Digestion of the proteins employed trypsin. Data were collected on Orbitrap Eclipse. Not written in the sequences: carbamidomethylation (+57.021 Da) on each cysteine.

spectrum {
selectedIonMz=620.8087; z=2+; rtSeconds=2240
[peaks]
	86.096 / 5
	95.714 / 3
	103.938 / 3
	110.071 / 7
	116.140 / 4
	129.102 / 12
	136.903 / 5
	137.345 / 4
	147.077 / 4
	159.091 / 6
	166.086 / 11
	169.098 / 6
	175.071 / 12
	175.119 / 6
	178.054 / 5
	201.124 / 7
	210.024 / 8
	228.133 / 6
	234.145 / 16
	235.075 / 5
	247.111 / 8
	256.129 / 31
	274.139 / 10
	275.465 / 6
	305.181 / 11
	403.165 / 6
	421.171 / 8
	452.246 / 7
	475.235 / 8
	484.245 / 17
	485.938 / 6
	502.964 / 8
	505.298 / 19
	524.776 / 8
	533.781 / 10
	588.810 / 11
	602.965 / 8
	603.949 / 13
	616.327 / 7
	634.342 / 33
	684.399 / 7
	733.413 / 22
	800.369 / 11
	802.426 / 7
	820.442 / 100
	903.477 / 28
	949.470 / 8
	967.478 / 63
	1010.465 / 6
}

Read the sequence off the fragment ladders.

The neutral mass calculated from the precursor m/z 620.8087 and charge 2+ is 1239.603 Da.

Stepping through the y ions from the C-terminus, beginning from water plus a proton (19.018):
y2 234.145: +215.127 = a gap that could be K + S
y3 305.181: +71.036 = A
y5 505.298: +200.117 = a gap that could be L/I + S, or T + V
y6 634.342: +129.044 = E
y7 733.413: +99.071 = V
y8 820.442: +87.029 = S
y9 967.478: +147.036 = M(+15.99)
MH+ minus the last y ion: 273.13 = a gap that could be C(+57.02) + L/I

b ions read from the N-terminal end; the starting point is a proton (1.007):
b2 175.071: +174.064 = tentatively S + S
b3 274.139: +99.068 = V
b4 421.171: +147.032 = M(+15.99)

From these steps alone: <174.064>VM[Oxidation]SVE<200.117>A<215.127>.

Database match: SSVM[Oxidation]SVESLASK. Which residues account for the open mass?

174.064 = SS (calculated 174.064)
200.117 = SL (calculated 200.116)
215.127 = SK (calculated 215.127)
The whole peptide comes to 1239.602 Da, against 1239.603 measured.

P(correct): 0.99
Ion assignments: 234.15 [y2]; 305.18 [y3]; 505.30 [y5]; 634.34 [y6]; 733.41 [y7]; 820.44 [y8]; 967.48 [y9]; 484.25 [y9²⁺]; 533.78 [y10²⁺]; 175.07 [b2]; 274.14 [b3]; 421.17 [b4]; 129.10 [y1-H2O]; 616.33 [y6-H2O]; 802.43 [y8-H2O]; 903.48 [y9-CH4SO]; 949.47 [y9-H2O]; 452.25 [y9-CH4SO²⁺]; 475.24 [y9-H2O²⁺]; 524.78 [y10-H2O²⁺]; 256.13 [b3-H2O]; 403.17 [b4-H2O]; 147.08 [a2]; 588.81 [prec-CH4SO²⁺]; 201.12 [int. SL]; 235.08 [int. M[Oxidation]S]; 247.11 [int. VM[Oxidation]]; 86.10 [L/I immonium]